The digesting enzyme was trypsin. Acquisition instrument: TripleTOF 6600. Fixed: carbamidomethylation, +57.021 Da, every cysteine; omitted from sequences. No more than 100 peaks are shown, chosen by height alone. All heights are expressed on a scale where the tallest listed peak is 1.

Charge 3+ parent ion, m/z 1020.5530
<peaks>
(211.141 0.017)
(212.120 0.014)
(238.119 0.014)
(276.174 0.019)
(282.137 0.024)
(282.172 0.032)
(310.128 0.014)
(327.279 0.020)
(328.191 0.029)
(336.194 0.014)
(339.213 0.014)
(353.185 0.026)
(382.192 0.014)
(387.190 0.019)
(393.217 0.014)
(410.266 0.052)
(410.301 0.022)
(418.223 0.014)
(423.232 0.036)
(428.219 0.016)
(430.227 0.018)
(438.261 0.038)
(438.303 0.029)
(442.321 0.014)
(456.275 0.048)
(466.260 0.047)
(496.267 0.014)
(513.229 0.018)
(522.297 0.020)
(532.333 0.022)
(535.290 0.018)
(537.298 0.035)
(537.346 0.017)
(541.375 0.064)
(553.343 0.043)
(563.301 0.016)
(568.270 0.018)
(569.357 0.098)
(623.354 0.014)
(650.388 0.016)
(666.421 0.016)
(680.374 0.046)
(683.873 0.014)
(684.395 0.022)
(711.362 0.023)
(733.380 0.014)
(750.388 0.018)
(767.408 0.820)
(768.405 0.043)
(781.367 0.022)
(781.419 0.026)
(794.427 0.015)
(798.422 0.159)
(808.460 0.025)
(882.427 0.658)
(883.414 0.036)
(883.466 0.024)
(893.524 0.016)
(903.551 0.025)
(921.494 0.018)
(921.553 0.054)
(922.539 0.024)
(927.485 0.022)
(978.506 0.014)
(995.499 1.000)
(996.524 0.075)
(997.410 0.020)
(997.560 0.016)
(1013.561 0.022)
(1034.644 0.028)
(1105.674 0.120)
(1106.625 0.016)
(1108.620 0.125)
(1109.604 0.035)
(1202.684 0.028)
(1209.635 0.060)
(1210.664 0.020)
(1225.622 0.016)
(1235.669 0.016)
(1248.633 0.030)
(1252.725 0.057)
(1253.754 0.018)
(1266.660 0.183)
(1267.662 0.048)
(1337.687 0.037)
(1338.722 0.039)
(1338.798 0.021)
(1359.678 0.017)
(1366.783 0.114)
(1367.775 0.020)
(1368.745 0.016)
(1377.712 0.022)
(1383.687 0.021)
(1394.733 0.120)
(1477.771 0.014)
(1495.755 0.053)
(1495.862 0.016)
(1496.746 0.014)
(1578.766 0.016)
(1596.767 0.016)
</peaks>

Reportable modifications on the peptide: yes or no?
The answer is no.

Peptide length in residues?
Its length is 30 residues.

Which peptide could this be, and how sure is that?
KIVDIPPSALAFNPTTGAGTIIDSGTVFTR
Assignment confidence: 99%

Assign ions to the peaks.
211.14 int(IP), 212.12 y3++, 276.17 y2, 328.19 int(IVD), 353.19 int(PPSA), 423.23 y3, 428.22 int(PTTGA), 438.26 b4-H2O, 456.28 b4, 466.26 int(PPSAL), 522.30 y4, 537.30 int(PPSALA), 541.38 a5, 553.34 b11++, 569.36 b5, 623.35 y5, 666.42 b6, 680.37 y6, 683.87 b13++, 750.39 y7-NH3, 767.41 y7, 768.41 y7 isotope, 882.43 y8, 903.55 b9-H2O, 921.55 b9, 978.51 y9-NH3, 995.50 y9, 1034.64 b10, 1105.67 b11, 1108.62 y10, 1209.64 y11, 1210.66 b25-NH3++, 1235.67 b12-NH3, 1248.63 y12-H2O, 1252.73 b12, 1266.66 y12, 1267.66 y12 isotope, 1337.69 y13, 1366.78 b13, 1367.78 b13 isotope, 1377.71 y14-NH3, 1383.69 b28-H2O++, 1394.73 y14, 1477.77 y15-H2O, 1495.76 y15, 1496.75 y15 isotope, 1578.77 y16-H2O, 1596.77 y16